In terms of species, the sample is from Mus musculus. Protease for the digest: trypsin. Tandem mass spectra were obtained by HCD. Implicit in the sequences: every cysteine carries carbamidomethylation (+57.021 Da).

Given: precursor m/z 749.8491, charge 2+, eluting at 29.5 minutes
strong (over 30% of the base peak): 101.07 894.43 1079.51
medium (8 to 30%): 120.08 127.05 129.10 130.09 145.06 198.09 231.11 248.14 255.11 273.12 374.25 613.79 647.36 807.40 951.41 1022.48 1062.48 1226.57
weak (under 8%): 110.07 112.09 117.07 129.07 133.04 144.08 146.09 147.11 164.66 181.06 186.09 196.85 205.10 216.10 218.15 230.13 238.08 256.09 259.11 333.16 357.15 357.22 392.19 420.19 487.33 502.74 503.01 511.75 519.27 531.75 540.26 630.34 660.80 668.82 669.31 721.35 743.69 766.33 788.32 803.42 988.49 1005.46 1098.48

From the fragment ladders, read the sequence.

The neutral mass of the precursor (m/z 749.8491, 2+) is 1497.684 Da.

y series, C-terminal residue first, counted from water plus a proton (19.018):
y1 147.11: +128.09 = K
y2 218.15: +71.04 = A
y3 374.25: +156.10 = R
y4 487.33: +113.08 = L/I
y5 647.36: +160.03 = C(+57.02)
y6 807.40: +160.04 = C(+57.02)
y7 894.43: +87.03 = S
y8 1022.48: +128.05 = Q
y9 1079.51: +57.03 = G
y10 1226.57: +147.06 = F
Last y ion to whole peptide (MH+): 272.12 = a gap (residues unknown)

We read the b series from the N-terminus, starting from a proton (1.007):
b2 145.06: +144.05 = a gap, perhaps G + S
b3 273.12: +128.06 = Q
b4 420.19: +147.07 = F

Reading, N- to C-terminus: [gap 144.05]QFGQSCCLRAK (unresolved stretches are given as masses). Read L as L or I.

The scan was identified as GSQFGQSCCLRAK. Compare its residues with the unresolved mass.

GS weighs 144.053, for the gap of 144.05.
Its calculated mass is 1497.682 Da, and the precursor gives 1497.684.

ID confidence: 99%
Annotated peaks:
mz,ion
101.07,Imm-Q
112.09,Imm-R-NH3
117.07,a2
120.08,Imm-F
127.05,b2-H2O
129.10,y1-H2O
130.09,y1-NH3
133.04,Imm-C(cam)
145.06,b2
147.11,y1
186.09,internal-GQ
198.09,internal-SQ-H2O
205.10,internal-FG
216.10,internal-SQ
218.15,y2
255.11,b3-H2O
256.09,b3-NH3
273.12,b3
333.16,internal-QFG
357.22,y3-NH3
374.25,y3
392.19,a4
420.19,b4
487.33,y4
502.74,y8-H2O²⁺
511.75,y8²⁺
531.75,y9-NH3²⁺
540.26,y9²⁺
613.79,y10²⁺
630.34,y5-NH3
647.36,y5
668.82,y11-H2O²⁺
669.31,y11-NH3²⁺
807.40,y6
894.43,y7
1005.46,y8-NH3
1022.48,y8
1062.48,y9-NH3
1079.51,y9
1226.57,y10